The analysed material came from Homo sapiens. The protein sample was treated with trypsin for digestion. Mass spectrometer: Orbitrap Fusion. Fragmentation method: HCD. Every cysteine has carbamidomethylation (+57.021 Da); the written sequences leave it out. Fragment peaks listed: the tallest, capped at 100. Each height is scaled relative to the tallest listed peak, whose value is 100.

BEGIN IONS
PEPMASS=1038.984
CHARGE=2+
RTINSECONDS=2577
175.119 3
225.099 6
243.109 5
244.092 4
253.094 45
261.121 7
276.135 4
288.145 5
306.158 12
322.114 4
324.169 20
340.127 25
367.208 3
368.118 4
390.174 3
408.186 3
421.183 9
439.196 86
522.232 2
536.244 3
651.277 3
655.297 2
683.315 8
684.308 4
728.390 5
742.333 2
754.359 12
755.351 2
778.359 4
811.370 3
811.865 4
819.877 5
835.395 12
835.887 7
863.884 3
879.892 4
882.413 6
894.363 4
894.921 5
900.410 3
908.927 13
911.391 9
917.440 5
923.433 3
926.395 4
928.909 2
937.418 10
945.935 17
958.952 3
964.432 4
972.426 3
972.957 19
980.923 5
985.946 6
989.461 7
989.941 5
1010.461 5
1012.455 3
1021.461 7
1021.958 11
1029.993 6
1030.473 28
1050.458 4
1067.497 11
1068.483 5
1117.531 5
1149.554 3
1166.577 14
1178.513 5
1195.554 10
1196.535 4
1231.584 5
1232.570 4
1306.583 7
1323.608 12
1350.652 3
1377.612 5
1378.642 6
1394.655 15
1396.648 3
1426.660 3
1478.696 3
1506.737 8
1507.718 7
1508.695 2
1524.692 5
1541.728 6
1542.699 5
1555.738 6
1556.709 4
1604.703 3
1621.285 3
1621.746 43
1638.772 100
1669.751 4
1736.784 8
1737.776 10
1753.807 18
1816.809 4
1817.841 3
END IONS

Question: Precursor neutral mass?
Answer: Computed: 2075.953 Da. Method: (m/z − 1.00728) × 2.

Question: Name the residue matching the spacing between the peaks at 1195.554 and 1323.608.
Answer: Taking the difference yields 128.054, in agreement with glutamine (Q), residue mass 128.059.

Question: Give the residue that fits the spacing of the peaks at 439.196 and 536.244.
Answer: Gap: 97.048 | Match: proline (P) | Residue mass: 97.053

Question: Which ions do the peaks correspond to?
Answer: 1638.772 y(13) | 439.196 b(4) | 253.094 int. HD | 1621.746 y(13)-NH3 | 1030.473 prec-NH3++ | 340.127 int. SHD | 324.169 b(3) | 972.957 b(16)++ | 1753.807 y(14) | 945.935 y(15)++ | 1394.655 y(11) | 1166.577 b(10) | 908.927 b(15)++ | 306.158 b(3)-H2O | 1323.608 y(10) | 835.395 b(14)++ | 754.359 b(7) | 1067.497 y(8) | 1737.776 y(14)-NH3 iso1 | 1195.554 y(9) | 937.418 y(15)-NH3++ | 911.391 y(7) | 421.183 b(4)-H2O | 683.315 b(6) | 1736.784 y(14)-NH3 | 1306.583 y(10)-NH3 | 989.461 y(16)++ | 261.121 y(2) | 1555.738 b(13) | 1029.993 prec-H2O++ | 882.413 b(8) | 225.099 int. SH | 1541.728 y(12) | 728.390 int. PFAQQR | 819.877 y(13)++ | 980.923 y(16)-NH3++ | 1377.612 y(11)-NH3 | 1524.692 y(12)-NH3 | 243.109 y(2)-H2O | 1010.461 b(9) | 1178.513 y(9)-NH3 | 276.135 int. FQ | 1669.751 b(14) | 964.432 b(16)-NH3++ | 244.092 y(2)-NH3 | 778.359 b(13)++ | 322.114 int. SHD-H2O | 811.865 y(13)-NH3++ iso1 | 894.363 y(7)-NH3 | 1050.458 y(8)-NH3 | 408.186 y(3) | 811.370 y(13)-NH3++ | 536.244 b(5) | 651.277 y(5) | 900.410 b(15)-NH3++ | 1149.554 b(10)-NH3 | 522.232 y(4)

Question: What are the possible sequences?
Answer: VSHDPFAQQRPYENFQN - confident

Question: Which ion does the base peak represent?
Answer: The signal at m/z 1638.772 corresponds to y(13), namely the last 13 residues (PFAQQRPYENFQN), charge 1+.

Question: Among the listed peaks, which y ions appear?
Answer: y2, y3, y4, y5, y7, y8, y9, y10, y11, y12, y13, y14, y15 and y16.